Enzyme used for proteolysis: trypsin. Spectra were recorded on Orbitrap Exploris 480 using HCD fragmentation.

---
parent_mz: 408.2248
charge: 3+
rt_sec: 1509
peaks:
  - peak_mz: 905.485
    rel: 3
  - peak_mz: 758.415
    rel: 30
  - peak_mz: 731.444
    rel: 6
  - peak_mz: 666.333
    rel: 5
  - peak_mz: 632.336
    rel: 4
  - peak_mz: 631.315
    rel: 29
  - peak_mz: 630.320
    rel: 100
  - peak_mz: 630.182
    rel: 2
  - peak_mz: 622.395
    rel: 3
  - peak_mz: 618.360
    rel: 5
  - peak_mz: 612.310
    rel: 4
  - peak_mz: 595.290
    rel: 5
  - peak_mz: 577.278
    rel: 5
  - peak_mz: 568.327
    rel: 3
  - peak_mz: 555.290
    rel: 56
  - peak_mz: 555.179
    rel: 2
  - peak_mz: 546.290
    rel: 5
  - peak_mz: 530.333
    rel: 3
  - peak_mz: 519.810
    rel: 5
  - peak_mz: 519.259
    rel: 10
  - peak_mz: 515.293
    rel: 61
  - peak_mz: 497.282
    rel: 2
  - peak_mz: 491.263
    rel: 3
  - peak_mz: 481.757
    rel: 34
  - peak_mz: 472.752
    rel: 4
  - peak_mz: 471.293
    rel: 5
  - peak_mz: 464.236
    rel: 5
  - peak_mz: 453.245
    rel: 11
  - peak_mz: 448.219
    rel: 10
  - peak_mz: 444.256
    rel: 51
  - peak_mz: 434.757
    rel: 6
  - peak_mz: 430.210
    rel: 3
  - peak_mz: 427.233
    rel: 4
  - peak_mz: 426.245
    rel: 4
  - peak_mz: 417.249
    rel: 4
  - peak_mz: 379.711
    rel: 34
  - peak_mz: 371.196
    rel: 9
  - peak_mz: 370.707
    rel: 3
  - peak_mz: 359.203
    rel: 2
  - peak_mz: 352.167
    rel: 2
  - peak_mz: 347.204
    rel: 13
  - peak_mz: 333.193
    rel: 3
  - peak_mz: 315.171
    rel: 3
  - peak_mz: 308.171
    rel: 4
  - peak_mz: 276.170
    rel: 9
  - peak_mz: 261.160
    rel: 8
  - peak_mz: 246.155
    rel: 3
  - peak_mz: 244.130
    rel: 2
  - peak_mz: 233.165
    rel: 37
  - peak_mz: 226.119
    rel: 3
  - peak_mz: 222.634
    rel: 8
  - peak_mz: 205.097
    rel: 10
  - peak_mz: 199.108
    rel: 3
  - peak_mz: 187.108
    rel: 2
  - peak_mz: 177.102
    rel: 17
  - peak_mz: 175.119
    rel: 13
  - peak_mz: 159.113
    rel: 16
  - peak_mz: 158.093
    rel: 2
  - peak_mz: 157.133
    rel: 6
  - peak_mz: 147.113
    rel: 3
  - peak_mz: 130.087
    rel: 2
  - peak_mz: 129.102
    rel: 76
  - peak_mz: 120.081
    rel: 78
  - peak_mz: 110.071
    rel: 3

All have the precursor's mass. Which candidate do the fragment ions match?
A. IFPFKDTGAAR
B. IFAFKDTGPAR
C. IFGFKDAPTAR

Best fit: C

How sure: 0.99
Explained peaks: immonium F = 120.081, y1-NH3 = 158.093, y1 = 175.119, internal FG-CO = 177.102, internal PT = 199.108, internal FG = 205.097, y4(2+) = 222.634, a2 = 233.165, internal KD = 244.130, y2 = 246.155, b2 = 261.160, internal FK = 276.170, internal GFK = 333.193, y3 = 347.204, internal FGF = 352.167, y7-H2O(2+) = 370.707, y7-NH3(2+) = 371.196, y7(2+) = 379.711, y4-H2O = 426.245, y4-NH3 = 427.233, y4 = 444.256, internal GFKD = 448.219, y8(2+) = 453.245, y9-H2O(2+) = 472.752, y9(2+) = 481.757, y5-H2O = 497.282, y5 = 515.293, y10-H2O(2+) = 546.290, y10(2+) = 555.290, y6-H2O = 612.310, y6 = 630.320, y7 = 758.415, y8 = 905.485